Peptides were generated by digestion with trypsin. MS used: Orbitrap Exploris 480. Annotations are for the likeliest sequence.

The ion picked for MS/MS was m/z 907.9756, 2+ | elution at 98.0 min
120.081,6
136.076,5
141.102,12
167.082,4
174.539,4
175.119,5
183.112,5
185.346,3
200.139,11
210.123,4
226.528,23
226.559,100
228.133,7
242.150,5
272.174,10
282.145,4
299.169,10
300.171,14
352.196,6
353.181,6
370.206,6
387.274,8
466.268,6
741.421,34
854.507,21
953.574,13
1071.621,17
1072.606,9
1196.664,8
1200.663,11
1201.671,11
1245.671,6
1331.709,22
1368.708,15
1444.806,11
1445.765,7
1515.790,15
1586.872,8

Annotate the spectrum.
175.119 is y1, 741.421 is y6, 854.507 is y7, 953.574 is y8, 1196.664 is y10, 1368.708 is y12, 1515.790 is y13, 300.171 is b2, 272.174 is a2, 120.081 is imm F

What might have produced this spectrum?
LWFGDNEVLPEINLR
Est. probability: 99%
Likely co-fragmented peptide: QVAALMEYPPLVDLVR [z=2] - 228.133 is b2, 299.169 is b3, 370.206 is b4, 1071.621 is y9, 1200.663 is y10